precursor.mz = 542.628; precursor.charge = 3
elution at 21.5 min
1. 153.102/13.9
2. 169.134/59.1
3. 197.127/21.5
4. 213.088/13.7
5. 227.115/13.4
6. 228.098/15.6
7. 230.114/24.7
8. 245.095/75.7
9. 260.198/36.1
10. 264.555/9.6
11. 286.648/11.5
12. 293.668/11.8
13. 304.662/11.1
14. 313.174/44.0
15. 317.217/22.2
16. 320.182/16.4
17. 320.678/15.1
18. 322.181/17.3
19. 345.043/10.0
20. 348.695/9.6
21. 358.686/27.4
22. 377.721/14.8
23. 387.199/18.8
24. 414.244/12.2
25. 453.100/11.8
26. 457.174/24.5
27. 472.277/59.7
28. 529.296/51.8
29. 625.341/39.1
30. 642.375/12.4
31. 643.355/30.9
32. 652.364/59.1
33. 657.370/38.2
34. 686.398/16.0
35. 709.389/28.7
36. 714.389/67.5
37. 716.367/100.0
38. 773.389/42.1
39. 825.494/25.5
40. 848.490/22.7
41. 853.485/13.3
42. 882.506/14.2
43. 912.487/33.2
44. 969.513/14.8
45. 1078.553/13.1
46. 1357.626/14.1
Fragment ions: 260.198 (y2), 472.277 (y4), 716.367 (y6), 358.686 (y6²⁺), 912.487 (y8), 414.244 (b3), 643.355 (b5), 322.181 (b5²⁺), 714.389 (b6), 652.364 (y6-CH4SO), 848.490 (y8-CH4SO), 625.341 (b5-H2O), 313.174 (b5-H2O²⁺), 348.695 (b6-H2O²⁺), 686.398 (a6), 457.174 (PM[Oxidation]PD internal)
Plausible peptides:
1. [Carbamidomethyl]-SRLQTAPVPM[Oxidation]PDLK 0.30
2. something else 0.70
Measured neutral mass: 1624.862 Da

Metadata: Organism(s): Homo sapiens. The sample: treatment: GSK3 beta kinase. The proteins underwent trypsin digestion. Acquisition details: instrument Orbitrap Exploris 480, fragmentation HCD.